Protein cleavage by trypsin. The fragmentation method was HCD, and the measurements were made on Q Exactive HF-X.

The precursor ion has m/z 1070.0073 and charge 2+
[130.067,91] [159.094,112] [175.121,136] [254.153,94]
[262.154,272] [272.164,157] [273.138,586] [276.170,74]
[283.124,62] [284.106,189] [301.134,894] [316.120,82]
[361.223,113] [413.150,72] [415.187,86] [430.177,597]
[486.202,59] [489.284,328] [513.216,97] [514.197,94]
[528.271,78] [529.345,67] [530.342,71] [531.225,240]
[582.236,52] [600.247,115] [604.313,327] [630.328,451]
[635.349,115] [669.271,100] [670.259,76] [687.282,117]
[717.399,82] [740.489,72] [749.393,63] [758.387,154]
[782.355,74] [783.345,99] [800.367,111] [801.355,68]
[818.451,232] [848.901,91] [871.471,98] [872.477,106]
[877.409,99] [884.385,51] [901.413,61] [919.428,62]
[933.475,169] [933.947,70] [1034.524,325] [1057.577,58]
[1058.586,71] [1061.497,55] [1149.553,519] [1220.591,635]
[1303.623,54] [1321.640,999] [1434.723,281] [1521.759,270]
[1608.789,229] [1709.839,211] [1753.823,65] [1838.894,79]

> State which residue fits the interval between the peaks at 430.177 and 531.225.
The gap is 101.048, which matches threonine (T), residue mass 101.048.

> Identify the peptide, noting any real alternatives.
NWETSSLTADTDTIDQVSR (0.99)

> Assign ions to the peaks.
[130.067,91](?) [159.094,112](imm(W)) [175.121,136](y1) [254.153,94](?)
[262.154,272](y2) [272.164,157](?) [273.138,586](a2) [276.170,74](?)
[283.124,62](b2-H2O) [284.106,189](b2-NH3) [301.134,894](b2) [316.120,82](?)
[361.223,113](y3) [413.150,72](b3-NH3) [415.187,86](?) [430.177,597](b3)
[486.202,59](?) [489.284,328](y4) [513.216,97](b4-H2O) [514.197,94](b4-NH3)
[528.271,78](?) [529.345,67](?) [530.342,71](?) [531.225,240](b4)
[582.236,52](?) [600.247,115](b5-H2O) [604.313,327](y5) [630.328,451](?)
[635.349,115](?) [669.271,100](?) [670.259,76](?) [687.282,117](b6-H2O)
[717.399,82](y6) [740.489,72](?) [749.393,63](?) [758.387,154](?)
[782.355,74](?) [783.345,99](?) [800.367,111](b7-H2O) [801.355,68](b7-NH3)
[818.451,232](y7) [848.901,91](?) [871.471,98](?) [872.477,106](?)
[877.409,99](?) [884.385,51](?) [901.413,61](b8-H2O) [919.428,62](b8)
[933.475,169](y8) [933.947,70](?) [1034.524,325](y9) [1057.577,58](?)
[1058.586,71](?) [1061.497,55](prec-NH3 2+) [1149.553,519](y10) [1220.591,635](y11)
[1303.623,54](y12-H2O) [1321.640,999](y12) [1434.723,281](y13) [1521.759,270](y14)
[1608.789,229](y15) [1709.839,211](y16) [1753.823,65](?) [1838.894,79](y17)